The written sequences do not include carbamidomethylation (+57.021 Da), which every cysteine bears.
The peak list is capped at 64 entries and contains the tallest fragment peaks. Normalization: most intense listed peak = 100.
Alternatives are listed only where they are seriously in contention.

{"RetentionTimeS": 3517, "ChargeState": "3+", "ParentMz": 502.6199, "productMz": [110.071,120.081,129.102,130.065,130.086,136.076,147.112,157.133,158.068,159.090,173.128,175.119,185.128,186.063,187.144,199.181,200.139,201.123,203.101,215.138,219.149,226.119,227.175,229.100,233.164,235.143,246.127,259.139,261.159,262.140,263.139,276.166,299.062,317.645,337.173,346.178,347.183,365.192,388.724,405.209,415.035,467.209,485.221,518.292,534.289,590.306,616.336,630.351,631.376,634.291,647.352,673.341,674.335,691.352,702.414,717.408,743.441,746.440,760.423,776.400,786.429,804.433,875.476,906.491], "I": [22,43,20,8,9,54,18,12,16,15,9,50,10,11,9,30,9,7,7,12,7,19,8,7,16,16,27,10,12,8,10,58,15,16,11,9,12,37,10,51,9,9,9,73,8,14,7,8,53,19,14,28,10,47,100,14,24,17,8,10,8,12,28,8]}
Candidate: NLHPQTIALIETR (99%)
Calculated monoisotopic mass: 1504.8362 Da
Error: +1.1 ppm
Cleavages seen: 9 of 12
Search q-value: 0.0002
Neutral mass: 1504.838 Da
Order taken from the database: N1-H3, P4-Q5
Peak identities: imm. H = 110.071; int. IA-CO = 157.133; y(1) = 175.119; int. IA = 185.128; int. TI-CO = 187.144; int. LI-CO = 199.181; a(2) = 200.139; int. TI = 215.138; int. PQ = 226.119; int. LI = 227.175; y(2)-NH3 = 259.139; y(2) = 276.166; b(6)-H2O^2 = 337.173; b(6)^2 = 346.178; b(3)-H2O = 347.183; b(3) = 365.192; y(3) = 405.209; y(4) = 518.292; b(5) = 590.306; y(5) = 631.376; b(6)-H2O = 673.341; b(6) = 691.352; y(6) = 702.414; b(7)-H2O = 786.429; b(7) = 804.433; b(8) = 875.476

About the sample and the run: The protease used was trypsin. Fragmentation was carried out by HCD, with Q Exactive HF-X as the instrument.